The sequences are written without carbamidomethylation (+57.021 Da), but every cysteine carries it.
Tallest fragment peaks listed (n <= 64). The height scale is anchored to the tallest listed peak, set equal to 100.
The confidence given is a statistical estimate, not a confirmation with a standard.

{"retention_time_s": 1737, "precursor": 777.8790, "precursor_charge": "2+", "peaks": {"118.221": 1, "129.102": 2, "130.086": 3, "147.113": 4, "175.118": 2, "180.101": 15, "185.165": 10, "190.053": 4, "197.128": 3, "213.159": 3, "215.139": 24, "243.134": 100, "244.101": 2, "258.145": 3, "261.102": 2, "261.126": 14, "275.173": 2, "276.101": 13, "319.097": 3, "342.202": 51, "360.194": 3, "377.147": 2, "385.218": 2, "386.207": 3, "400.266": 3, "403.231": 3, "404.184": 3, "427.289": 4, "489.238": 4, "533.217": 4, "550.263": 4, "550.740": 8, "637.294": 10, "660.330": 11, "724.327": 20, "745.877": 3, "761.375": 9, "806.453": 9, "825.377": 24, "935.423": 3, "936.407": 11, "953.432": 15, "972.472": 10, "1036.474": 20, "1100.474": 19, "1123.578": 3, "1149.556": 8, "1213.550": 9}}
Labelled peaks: 147.113 y1, 275.173 y2, 403.231 y3, 550.263 y4, 637.294 y5, 724.327 y6, 825.377 y7, 953.432 y8, 1100.474 y9, 550.740 y9++, 1213.550 y10, 243.134 b2, 342.202 b3, 129.102 y1-H2O, 130.086 y1-NH3, 258.145 y2-NH3, 385.218 y3-H2O, 386.207 y3-NH3, 660.330 y6-CH4SO, 761.375 y7-CH4SO, 404.184 y7-H2O++, 935.423 y8-H2O, 936.407 y8-NH3, 1036.474 y9-CH4SO, 1149.556 y10-CH4SO, 215.139 a2, 745.877 p-CH4SO++, 185.165 internal VI-CO, 213.159 internal VI, 261.126 internal IM[Oxidation], 276.101 internal M[Oxidation]Q, 360.194 internal VIM[Oxidation], 377.147 internal M[Oxidation]QT, 489.238 internal EVIM[Oxidation]
Possible sequences: {"LEVIM[Oxidation]QTSSM[Oxidation]QQK": "99%"}
PTMs: oxidation on M5 and oxidation on M10 | Elemental formula: C63H111N17O24S2 | Error: +0.3 ppm | Bonds covered: 11 of 12 | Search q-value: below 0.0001

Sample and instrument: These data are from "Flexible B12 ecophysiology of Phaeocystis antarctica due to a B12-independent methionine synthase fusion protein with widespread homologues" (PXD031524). Organism(s): Phaeocystis antarctica. Cleavage enzyme: trypsin. Instrument for these spectra: Q Exactive.